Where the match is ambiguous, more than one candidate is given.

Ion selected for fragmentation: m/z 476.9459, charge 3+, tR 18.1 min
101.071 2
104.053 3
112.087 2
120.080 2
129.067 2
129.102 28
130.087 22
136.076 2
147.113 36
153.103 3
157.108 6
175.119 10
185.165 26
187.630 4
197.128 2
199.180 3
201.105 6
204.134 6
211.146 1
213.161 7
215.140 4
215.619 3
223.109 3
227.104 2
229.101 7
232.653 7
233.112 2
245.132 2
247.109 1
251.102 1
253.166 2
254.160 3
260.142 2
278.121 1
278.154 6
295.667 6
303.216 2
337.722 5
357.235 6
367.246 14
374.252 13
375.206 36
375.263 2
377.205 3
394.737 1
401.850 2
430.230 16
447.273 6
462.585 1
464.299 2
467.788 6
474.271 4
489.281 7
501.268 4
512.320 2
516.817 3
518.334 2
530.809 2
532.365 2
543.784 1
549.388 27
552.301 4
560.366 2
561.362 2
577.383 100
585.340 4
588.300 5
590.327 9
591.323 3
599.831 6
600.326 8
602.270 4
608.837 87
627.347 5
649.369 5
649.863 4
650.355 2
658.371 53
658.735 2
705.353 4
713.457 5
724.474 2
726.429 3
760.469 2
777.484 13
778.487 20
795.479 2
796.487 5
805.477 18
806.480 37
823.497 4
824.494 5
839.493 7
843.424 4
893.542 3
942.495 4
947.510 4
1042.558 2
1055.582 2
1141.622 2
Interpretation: LVLRLEDTDAKR 99%
Calculated monoisotopic mass: 1427.8096 Da | Error: +4.4 ppm | Intensity explained: 33% | Backbone bonds with an ion: 9 of 11 | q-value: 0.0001 | Source protein: Glutamate--tRNA ligase (gltX, Q6LYI0) | Protein positions: 128-139 | Organism: Methanococcus maripaludis | Residues the ladder does not order: R4-E6
Ions assigned: 175.119 -> y(1) | 303.216 -> y(2) | 374.252 -> y(3) | 187.630 -> y(3)(2+) | 489.281 -> y(4) | 590.327 -> y(5) | 295.667 -> y(5)(2+) | 705.353 -> y(6) | 552.301 -> y(9)(2+) | 608.837 -> y(10)(2+) | 658.371 -> y(11)(2+) | 213.161 -> b(2) | 724.474 -> b(6) | 839.493 -> b(7) | 1055.582 -> b(9) | 157.108 -> y(1)-H2O | 543.784 -> y(9)-NH3(2+) | 599.831 -> y(10)-H2O(2+) | 600.326 -> y(10)-NH3(2+) | 649.369 -> y(11)-H2O(2+) | 649.863 -> y(11)-NH3(2+) | 185.165 -> a(2) | 512.320 -> internal LRLE | 112.087 -> immonium R-NH3
Probable second peptide in the scan: RPLPLPMK (2+), giving 147.113 -> y(1) | 254.160 -> b(2) | 278.154 -> y(2) | 367.246 -> b(3) | 375.206 -> y(3) | 464.299 -> b(4) | 577.383 -> b(5) | 795.479 -> y(7) | 805.477 -> b(7)

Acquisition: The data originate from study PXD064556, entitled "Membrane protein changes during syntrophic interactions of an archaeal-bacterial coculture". Organisms in this study: Nitratidesulfovibrio vulgaris str. Hildenborough and Methanococcus maripaludis S2. Peptides were produced with trypsin as the protease. Precursors were fragmented using HCD; instrument: Orbitrap Exploris 480.